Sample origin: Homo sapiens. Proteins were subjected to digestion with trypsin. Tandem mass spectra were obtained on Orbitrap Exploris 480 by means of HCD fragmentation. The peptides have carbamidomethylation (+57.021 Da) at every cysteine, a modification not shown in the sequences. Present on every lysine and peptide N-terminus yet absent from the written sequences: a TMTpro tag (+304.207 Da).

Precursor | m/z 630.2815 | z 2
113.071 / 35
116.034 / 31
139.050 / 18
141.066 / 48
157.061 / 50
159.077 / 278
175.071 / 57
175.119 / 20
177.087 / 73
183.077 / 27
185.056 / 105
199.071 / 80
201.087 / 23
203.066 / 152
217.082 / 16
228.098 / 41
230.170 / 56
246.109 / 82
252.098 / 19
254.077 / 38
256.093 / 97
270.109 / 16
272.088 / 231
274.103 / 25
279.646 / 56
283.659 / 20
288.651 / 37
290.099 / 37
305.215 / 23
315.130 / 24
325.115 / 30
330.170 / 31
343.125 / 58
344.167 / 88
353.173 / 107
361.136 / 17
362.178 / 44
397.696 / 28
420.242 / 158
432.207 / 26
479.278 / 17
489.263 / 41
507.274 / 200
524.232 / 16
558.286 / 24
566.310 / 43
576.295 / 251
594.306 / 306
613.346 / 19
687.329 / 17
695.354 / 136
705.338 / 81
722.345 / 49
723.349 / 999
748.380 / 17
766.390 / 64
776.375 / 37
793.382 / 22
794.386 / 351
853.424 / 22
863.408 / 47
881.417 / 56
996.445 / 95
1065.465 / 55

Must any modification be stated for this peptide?
No reportable modification.

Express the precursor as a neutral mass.
First m/z − 1.00728, then × 2: 1258.548 Da.

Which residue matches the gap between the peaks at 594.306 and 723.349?
The peaks are 129.043 apart, matching glutamate (E) with residue mass 129.043.

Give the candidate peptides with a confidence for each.
DSSEASDSAS (very high)

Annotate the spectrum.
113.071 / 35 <?>
116.034 / 31 <?>
139.050 / 18 <?>
141.066 / 48 <?>
157.061 / 50 <SS-18 internal>
159.077 / 278 <y2-18>
175.071 / 57 <SS internal>
175.119 / 20 <?>
177.087 / 73 <y2>
183.077 / 27 <EA-18 internal>
185.056 / 105 <SD-18 internal>
199.071 / 80 <SE-18 internal>
201.087 / 23 <EA internal>
203.066 / 152 <SD internal>
217.082 / 16 <SE internal>
228.098 / 41 <?>
230.170 / 56 <?>
246.109 / 82 <y3-18>
252.098 / 19 <?>
254.077 / 38 <?>
256.093 / 97 <ASD-18 internal>
270.109 / 16 <?>
272.088 / 231 <SDS-18 internal>
274.103 / 25 <ASD internal>
279.646 / 56 <?>
283.659 / 20 <?>
288.651 / 37 <?>
290.099 / 37 <SDS internal>
305.215 / 23 <whole tag>
315.130 / 24 <?>
325.115 / 30 <?>
330.170 / 31 <?>
343.125 / 58 <?>
344.167 / 88 <?>
353.173 / 107 <?>
361.136 / 17 <y4-18>
362.178 / 44 <?>
397.696 / 28 <?>
420.242 / 158 <b1>
432.207 / 26 <?>
479.278 / 17 <a2>
489.263 / 41 <b2-18>
507.274 / 200 <b2>
524.232 / 16 <?>
558.286 / 24 <?>
566.310 / 43 <a3>
576.295 / 251 <b3-18>
594.306 / 306 <b3>
613.346 / 19 <?>
687.329 / 17 <?>
695.354 / 136 <a4>
705.338 / 81 <b4-18>
722.345 / 49 <?>
723.349 / 999 <b4>
748.380 / 17 <?>
766.390 / 64 <a5>
776.375 / 37 <b5-18>
793.382 / 22 <?>
794.386 / 351 <b5>
853.424 / 22 <a6>
863.408 / 47 <b6-18>
881.417 / 56 <b6>
996.445 / 95 <b7>
1065.465 / 55 <b8-18>

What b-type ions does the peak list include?
b1, b2, b3, b4, b5, b6 and b7.

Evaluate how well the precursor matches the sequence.
The theoretical m/z is 630.2816, which gives an error of -0.1 ppm.

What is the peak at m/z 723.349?
m/z: 723.349 | Ion: b4 | Description: the first 4 residues (DSSE), charge 1+